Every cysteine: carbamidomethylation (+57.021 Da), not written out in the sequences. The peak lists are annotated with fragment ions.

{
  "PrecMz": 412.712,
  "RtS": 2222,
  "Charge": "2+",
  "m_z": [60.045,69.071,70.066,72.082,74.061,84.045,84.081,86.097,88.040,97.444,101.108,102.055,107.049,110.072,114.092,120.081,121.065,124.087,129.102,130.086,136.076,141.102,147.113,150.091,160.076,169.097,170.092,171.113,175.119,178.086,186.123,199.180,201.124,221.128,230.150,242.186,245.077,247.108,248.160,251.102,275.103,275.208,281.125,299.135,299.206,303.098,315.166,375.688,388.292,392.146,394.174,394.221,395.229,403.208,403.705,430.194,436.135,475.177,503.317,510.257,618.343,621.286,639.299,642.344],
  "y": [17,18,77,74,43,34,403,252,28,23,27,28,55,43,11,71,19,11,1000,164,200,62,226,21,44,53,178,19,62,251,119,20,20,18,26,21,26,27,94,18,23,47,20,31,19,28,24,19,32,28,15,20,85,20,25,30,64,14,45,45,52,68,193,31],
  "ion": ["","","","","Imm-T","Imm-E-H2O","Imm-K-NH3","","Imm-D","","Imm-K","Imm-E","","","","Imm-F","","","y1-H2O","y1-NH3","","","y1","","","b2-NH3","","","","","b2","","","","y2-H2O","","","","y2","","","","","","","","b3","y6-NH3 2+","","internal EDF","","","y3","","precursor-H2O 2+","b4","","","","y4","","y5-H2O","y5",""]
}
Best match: GKEDFTK (prob. 99%)
Modified residues: none
Chemical formula: C36H57N9O13
Calculated monoisotopic mass: 823.4076 Da
Share of listed intensity explained: 58%
Backbone bonds with an ion: 5 of 6
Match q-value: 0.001
Protein: Dihydropyrimidinase-related protein 5 (Dpysl5, Q9EQF6)
Taxon: Mus musculus
Termini: one end was not made by the enzyme

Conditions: The sample was prepared from Mus musculus. Whole brain lysate pretreated with GDP or GTPγS; anti-Gαo or control IgG crosslinked-bead IP; short SDS-PAGE gel plug, in-gel trypsin digestion; nanoACQUITY UPLC C18, Q Exactive Plus DDA HCD. Sample conditions: material: whole brain lysate immunoprecipitate; treatment: control IgG IP; extract: gel plug in-gel tryptic digest. Proteolysis was carried out with trypsin. Recorded with HCD fragmentation (instrument: Q Exactive Plus).